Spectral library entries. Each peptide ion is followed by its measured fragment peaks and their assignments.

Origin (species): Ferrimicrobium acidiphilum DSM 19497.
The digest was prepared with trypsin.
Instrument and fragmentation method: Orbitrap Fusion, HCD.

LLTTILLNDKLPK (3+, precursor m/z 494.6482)
129.102 9 <y1-H2O>
133.043 16
173.382 28
187.072 21
187.145 11
190.063 10
199.181 100 <a2>
203.103 17
218.061 11
227.176 33 <b2>
244.166 43 <y2>
298.176 28 <internal LTT-H2O>
316.188 17 <internal LTT>
348.138 23
381.214 10
412.666 10
426.859 9
429.271 13 <b4>
470.796 28 <y8++>
471.257 10 <internal LNDK>
474.208 12
482.544 16
482.871 11
483.211 9
488.217 38
488.634 10
488.977 16 <prec-NH3+++>
496.733 15
510.716 14
527.338 34 <y9++>
546.249 31
559.267 21
567.241 17
567.763 12
575.758 52
577.863 27 <y10++>
578.355 16
581.769 23
582.263 19
584.340 14
594.775 12
603.290 11
628.388 80 <y11++>
628.890 82 <y11++ isotope>
630.773 21
631.270 30
632.299 44
632.801 44
639.283 89
643.291 14
647.793 26
652.295 19
660.812 97
684.924 29 <y12++>
697.424 21
703.307 11
714.416 40 <y6>
827.500 52 <y7>
940.585 58 <y8>
1012.607 25
1013.594 17
1053.662 24 <y9>
1054.686 13
1227.528 9
Confidence in the match: 0.99

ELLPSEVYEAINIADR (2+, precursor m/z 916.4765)
156.764 5
164.079 6
171.929 5
173.396 70
173.410 7
215.139 28 <a2>
243.134 34 <b2>
296.125 14 <internal PSE-H2O>
314.134 17 <internal PSE>
341.551 7
356.220 6 <b3>
368.658 6
385.209 8
413.204 16 <internal PSEV>
499.441 6
588.313 19 <y5>
701.393 12 <y6>
738.873 43 <y13++>
739.373 43 <y13++ isotope>
772.434 32 <y7>
795.420 12 <y14++>
795.922 13 <y14++ isotope>
891.557 7
901.477 36 <y8>
947.481 6
1064.539 80 <y9>
1163.606 39 <y10>
1292.644 10 <y11>
1293.665 10
1379.680 22 <y12>
1425.729 7
1476.734 100 <y13>
Confidence in the match: 0.99